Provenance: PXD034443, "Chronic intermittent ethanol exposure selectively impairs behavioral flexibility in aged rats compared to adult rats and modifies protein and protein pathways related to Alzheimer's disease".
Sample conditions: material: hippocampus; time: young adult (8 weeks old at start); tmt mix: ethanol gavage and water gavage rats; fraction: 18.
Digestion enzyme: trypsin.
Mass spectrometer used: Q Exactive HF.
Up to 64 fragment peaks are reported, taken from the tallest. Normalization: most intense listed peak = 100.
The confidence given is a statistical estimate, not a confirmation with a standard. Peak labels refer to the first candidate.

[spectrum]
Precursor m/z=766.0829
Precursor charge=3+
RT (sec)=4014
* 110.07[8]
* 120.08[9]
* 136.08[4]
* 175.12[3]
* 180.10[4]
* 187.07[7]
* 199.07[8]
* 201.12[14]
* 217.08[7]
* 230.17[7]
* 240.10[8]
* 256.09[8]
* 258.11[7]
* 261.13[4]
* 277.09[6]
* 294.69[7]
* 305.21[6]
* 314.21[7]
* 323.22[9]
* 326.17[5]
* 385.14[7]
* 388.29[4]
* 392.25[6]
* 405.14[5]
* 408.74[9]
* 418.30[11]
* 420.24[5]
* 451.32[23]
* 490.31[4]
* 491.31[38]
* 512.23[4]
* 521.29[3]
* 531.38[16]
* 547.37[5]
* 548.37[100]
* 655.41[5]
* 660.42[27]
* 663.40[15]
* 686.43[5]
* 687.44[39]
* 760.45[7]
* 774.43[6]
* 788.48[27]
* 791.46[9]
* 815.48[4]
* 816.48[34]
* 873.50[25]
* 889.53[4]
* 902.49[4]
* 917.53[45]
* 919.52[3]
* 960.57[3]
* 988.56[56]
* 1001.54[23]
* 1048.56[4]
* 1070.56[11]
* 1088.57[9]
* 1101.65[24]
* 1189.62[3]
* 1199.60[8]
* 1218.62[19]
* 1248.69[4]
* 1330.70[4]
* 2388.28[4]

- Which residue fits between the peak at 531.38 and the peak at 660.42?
  The interval measures 129.04 and matches glutamate (E), residue mass 129.04.

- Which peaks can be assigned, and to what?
  internal-EQ-H2O = 240.10, internal-EQ = 258.11, internal-LM[Oxidation] = 261.13, internal-M[Oxidation]E = 277.09, tag ion = 305.21, internal-M[Oxidation]EQ = 405.14, b1+ = 418.30, y1+ = 451.32, b2+ = 531.38, y2+ = 548.37, b3+ = 660.42, y3+ = 663.40, y4-NH3+ = 774.43, b4+ = 788.48, y4+ = 791.46, a5+ = 889.53, y5-NH3+ = 902.49, b5+ = 917.53, y5+ = 919.52, a6+ = 960.57, b6+ = 988.56, y6+ = 1048.56, b7+ = 1101.65, b8+ = 1248.69

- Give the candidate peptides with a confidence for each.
  [TMTpro]-LLEQEALM[Oxidation]EQQDPK[TMTpro] - 99%

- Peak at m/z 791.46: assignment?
  The peak at m/z 791.46 is y4+: the last 4 residues (QDPK), charge 1+.

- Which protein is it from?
  Formin-like 2 (Fmnl2, A0ABK0LBX3), residues 1008 to 1021.

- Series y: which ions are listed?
  y1, y2, y3, y4, y5 and y6.